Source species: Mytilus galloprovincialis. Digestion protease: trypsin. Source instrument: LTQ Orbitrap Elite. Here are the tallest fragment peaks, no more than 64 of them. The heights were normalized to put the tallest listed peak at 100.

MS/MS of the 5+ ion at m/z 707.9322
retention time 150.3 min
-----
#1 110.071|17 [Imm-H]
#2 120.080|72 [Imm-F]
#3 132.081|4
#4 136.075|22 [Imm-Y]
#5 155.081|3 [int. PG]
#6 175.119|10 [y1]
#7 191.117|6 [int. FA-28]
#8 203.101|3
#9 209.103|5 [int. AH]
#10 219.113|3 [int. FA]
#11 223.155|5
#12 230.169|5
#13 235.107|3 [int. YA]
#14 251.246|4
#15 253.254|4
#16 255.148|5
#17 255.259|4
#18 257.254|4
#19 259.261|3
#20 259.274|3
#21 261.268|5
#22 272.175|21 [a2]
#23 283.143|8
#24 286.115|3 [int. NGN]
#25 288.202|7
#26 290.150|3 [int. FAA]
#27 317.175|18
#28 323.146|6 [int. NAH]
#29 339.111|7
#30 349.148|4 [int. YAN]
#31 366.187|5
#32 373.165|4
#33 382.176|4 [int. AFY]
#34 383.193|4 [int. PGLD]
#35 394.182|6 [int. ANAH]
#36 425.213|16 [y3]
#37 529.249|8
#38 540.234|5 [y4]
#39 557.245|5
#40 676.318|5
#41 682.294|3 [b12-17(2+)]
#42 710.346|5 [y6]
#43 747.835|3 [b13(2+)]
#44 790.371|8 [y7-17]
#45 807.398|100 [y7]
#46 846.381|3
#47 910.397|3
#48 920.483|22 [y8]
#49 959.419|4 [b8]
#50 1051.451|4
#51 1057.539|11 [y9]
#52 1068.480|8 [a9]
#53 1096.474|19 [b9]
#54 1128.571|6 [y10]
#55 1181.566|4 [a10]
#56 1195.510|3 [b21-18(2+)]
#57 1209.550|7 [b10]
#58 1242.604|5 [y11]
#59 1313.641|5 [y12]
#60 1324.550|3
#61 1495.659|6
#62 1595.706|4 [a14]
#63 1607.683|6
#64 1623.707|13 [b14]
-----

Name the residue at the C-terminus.
Arginine, R.

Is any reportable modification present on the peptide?
The answer is no.

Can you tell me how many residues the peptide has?
31 residues long.

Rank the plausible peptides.
WIDTDRDGHINGNEFAAFYANAHIPGLDYSR, probability 99%

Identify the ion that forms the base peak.
m/z 807.398 is labelled y7, which refers to the last 7 residues (PGLDYSR), charge 1+.

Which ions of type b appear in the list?
b8, b9, b10, b13 and b14.